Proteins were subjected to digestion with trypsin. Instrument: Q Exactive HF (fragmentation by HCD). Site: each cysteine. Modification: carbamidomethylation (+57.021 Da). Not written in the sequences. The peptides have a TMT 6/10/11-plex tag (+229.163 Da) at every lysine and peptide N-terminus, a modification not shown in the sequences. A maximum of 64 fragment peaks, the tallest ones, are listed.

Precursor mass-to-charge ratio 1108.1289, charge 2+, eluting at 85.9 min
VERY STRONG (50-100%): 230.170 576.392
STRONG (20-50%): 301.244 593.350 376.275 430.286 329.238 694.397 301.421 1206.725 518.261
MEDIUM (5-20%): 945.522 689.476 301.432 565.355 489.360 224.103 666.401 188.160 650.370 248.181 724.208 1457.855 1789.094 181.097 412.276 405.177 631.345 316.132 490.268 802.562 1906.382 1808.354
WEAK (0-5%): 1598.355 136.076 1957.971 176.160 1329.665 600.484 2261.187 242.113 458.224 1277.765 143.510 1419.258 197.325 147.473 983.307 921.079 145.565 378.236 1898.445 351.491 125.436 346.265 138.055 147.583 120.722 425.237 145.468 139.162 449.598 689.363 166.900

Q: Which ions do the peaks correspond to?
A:
- 376.28: y1
- 489.36: y2
- 576.39: y3
- 689.48: y4
- 802.56: y5
- 1206.73: y9
- 1277.77: y10
- 329.24: b1
- 430.29: b2
- 593.35: b3
- 694.40: b4
- 1457.86: y12-CH4SO
- 412.28: b2-H2O
- 945.52: b7-CH4SO
- 301.24: a1
- 565.36: a3
- 666.40: a4
- 224.10: internal PGS-H2O
- 242.11: internal PGS
- 316.13: internal PM(ox)A
- 405.18: internal PGSY
- 518.26: internal PGSYL
- 631.35: internal PGSYLI
- 136.08: Y immonium
- 230.17: cleaved tag

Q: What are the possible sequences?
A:
- VTYTPM(ox)APGSYLISIK 99%

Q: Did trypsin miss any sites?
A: Zero.